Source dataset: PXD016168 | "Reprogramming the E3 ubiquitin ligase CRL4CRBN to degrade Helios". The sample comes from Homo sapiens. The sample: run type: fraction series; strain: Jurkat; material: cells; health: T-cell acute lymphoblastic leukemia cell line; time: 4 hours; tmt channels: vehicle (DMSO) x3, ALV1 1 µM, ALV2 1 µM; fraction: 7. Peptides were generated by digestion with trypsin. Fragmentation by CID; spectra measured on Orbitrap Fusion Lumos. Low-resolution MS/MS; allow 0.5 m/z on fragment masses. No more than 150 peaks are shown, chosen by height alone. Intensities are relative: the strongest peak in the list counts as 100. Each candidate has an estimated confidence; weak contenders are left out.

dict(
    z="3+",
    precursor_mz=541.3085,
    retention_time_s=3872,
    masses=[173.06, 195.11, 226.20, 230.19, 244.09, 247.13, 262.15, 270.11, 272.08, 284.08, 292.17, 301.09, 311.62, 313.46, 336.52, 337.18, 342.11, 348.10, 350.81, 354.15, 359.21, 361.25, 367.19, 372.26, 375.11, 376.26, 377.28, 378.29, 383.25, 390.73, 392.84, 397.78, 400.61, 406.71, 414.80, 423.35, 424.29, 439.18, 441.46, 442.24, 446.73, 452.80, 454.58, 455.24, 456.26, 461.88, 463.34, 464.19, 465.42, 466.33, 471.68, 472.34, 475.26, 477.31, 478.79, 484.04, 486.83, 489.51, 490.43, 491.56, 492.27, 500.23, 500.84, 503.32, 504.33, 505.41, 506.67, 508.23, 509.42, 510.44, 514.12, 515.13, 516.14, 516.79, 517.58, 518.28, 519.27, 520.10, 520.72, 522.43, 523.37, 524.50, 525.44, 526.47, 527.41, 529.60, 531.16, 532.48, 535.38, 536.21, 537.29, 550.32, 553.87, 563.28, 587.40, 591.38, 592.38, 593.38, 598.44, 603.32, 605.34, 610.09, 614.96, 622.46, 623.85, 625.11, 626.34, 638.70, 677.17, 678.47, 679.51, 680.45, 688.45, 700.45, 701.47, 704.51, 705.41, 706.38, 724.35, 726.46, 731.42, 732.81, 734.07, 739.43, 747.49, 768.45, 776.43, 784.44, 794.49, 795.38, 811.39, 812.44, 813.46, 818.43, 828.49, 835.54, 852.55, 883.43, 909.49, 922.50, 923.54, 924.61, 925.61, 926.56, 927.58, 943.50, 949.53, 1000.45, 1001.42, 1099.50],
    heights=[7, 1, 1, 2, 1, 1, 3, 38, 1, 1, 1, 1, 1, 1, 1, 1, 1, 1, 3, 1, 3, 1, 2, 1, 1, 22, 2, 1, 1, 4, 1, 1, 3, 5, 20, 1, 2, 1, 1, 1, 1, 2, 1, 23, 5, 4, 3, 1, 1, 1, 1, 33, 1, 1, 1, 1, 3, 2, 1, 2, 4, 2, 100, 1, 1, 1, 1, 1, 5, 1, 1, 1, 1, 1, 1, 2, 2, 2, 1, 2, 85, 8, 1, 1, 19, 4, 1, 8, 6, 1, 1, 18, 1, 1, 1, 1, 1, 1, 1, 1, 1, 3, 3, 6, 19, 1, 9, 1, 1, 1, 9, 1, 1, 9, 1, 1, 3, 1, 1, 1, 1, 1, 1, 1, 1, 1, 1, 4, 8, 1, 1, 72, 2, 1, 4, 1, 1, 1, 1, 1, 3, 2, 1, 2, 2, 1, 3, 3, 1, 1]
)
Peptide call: [TMT6plex]-HGLYQDGVFK[TMT6plex] [confident]
Modified residues: a TMT 6/10/11-plex tag on the N-terminus and a TMT 6/10/11-plex tag on K10
Formula: C70[13C]8H118N16[15N]2O19
Calculated mass: 1620.9030 Da
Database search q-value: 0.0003
Protein: AKT-interacting protein (AKTIP, Q9H8T0)
Location: 114-123
Measured neutral mass: 1620.904 Da
Residues whose order the peaks leave open: L3-Y4
Assigned peaks: 500.84 b(7)++; 523.37 y(2); 472.34 b(6)++; 376.26 y(1); 414.80 b(5)++; 623.85 b(9)++; 550.32 b(8)++; 679.51 y(4); 700.45 b(4); 524.50 y(2) isotope; 794.49 y(5); 622.46 y(3); 509.42 a(3); 828.49 b(5); 461.88 y(6)++; 1000.45 b(7); 350.81 b(4)++; 424.29 b(2); 377.28 y(1) isotope; 452.80 y(6)-H2O++; 367.19 b(1); 701.47 b(4) isotope; 680.45 y(4) isotope; 795.38 y(5) isotope; 1001.42 b(7) isotope